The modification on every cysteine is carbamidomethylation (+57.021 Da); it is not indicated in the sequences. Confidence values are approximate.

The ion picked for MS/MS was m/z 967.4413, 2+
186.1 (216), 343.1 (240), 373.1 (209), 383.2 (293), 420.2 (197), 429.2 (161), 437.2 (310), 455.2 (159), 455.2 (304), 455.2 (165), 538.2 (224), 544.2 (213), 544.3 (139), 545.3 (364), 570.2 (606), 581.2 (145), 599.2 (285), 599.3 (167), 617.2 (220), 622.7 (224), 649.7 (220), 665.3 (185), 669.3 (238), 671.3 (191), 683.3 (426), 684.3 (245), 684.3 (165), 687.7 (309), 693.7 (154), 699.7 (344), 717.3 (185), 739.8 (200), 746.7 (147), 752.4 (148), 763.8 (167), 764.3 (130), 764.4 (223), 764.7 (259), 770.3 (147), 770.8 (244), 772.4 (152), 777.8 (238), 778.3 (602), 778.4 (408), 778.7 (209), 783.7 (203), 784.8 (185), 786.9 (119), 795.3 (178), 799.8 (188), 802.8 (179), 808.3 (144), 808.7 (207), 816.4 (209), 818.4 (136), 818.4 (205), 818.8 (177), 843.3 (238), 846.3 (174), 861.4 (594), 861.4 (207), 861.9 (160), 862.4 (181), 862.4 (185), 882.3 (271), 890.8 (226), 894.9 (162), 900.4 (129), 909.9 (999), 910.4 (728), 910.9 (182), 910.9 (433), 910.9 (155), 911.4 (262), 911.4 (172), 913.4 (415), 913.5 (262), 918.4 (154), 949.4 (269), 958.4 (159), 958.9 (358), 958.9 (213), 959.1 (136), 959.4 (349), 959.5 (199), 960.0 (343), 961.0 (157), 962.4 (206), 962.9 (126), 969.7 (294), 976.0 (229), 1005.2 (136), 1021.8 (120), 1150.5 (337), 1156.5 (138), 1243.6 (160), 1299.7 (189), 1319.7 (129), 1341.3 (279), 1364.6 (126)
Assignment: DPK[GG]DITNEEYASFYK
Reliability: very strong
Molecular formula: C86H124N20O31 | Calculated mass: 1932.8741 Da | Precursor error: -3.1 ppm | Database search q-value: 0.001 | Residues the ladder does not order: N7-E9, Y10-A11, S12-K15
Fragment annotation: y14(2+) at 909.9; b4 at 570.2; y6 at 778.3; y13(2+) at 861.4; b5 at 683.3; precursor-NH3(2+) at 959.4; y9 at 1150.5; b3-H2O at 437.2; b3 at 455.2; b5 13C at 684.3; y4 at 544.2; b5-H2O at 665.3; precursor-H2O(2+) at 958.4; b9 at 1156.5; y11 at 1364.6

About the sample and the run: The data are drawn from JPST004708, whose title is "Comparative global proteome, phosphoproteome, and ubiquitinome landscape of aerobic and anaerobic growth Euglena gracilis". Species of origin: Euglena gracilis. The sample: strain: NIES-48; material: cells; treatment: aerobic; medium: nitrogen-free modified Cramer-Myers medium pH 3.5; extract: K-epsilon-GG ubiquitin remnant peptide enrichment; method: timsTOF HT, 60 min gradient, DDA. Digestion was done with trypsin. MS2 resolution: low (0.5 m/z tolerance).